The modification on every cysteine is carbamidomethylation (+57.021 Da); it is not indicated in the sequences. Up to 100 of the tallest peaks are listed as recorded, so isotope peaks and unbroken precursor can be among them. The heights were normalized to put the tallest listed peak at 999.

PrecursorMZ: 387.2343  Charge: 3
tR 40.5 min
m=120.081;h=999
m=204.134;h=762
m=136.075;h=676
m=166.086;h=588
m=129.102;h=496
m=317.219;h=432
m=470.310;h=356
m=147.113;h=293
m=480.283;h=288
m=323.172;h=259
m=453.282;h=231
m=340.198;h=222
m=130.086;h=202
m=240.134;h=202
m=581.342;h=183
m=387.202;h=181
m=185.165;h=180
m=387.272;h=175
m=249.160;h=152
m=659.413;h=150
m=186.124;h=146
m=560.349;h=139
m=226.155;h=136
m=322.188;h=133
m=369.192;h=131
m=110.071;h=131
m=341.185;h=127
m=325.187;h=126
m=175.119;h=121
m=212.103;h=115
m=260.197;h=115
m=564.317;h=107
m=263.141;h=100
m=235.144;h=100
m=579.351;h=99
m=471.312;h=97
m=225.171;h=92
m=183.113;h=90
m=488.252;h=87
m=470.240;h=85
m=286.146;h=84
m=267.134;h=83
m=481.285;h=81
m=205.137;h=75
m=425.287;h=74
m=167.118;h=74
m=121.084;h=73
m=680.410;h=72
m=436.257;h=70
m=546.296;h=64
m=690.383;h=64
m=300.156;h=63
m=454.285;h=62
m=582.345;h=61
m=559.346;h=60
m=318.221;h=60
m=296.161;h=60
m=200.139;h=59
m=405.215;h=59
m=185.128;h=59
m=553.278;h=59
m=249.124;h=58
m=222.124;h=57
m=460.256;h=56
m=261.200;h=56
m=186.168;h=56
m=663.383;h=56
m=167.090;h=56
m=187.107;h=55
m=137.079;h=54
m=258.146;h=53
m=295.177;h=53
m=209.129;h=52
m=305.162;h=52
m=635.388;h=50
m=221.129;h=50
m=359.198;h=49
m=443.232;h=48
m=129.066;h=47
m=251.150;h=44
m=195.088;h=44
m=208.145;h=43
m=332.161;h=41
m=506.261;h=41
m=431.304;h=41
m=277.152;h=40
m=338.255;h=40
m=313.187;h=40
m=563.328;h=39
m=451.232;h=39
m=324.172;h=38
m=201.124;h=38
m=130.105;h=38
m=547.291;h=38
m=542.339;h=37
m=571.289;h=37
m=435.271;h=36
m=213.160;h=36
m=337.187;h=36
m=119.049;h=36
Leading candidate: KPNLQVYLGK - 0.99
Modified residues: none
Elemental formula: C54H90N14O14
Cleavages seen: 8 of 9
Protein: Kallikrein-6 (KLK6, A0A6J2EVS8)
Location: 67-76
Species: Zalophus californianus
Residues whose order the peaks leave open: K1-P2
Annotation: 129.102 y1-H2O, 130.086 y1-NH3, 130.105 y1-H2O 13C, 136.075 imm(Y), 137.079 imm(Y) 13C, 147.113 y1, 186.124 y2-H2O, 187.107 y2-NH3, 204.134 y2, 205.137 y2 13C, 208.145 b2-H2O, 209.129 b2-NH3, 226.155 b2, 317.219 y3, 318.221 y3 13C, 322.188 b3-H2O, 323.172 b3-NH3, 324.172 b3-NH3 13C, 325.187 int(PNL), 340.198 b3, 425.287 a4, 435.271 b4-H2O, 436.257 b4-NH3, 453.282 b4, 454.285 b4 13C, 480.283 y4, 481.285 y4 13C, 563.328 b5-H2O, 564.317 b5-NH3, 579.351 y5, 581.342 b5, 582.345 b5 13C, 663.383 b6-NH3, 680.410 b6, 690.383 y6-NH3

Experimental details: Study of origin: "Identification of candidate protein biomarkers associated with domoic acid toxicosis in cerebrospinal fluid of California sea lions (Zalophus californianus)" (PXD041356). Source species: Zalophus californianus. Sample details: material: cerebrospinal fluid; setting: stranded animals in rehabilitation, collected post-mortem. For digestion, trypsin was used. Spectra from Orbitrap Fusion Lumos.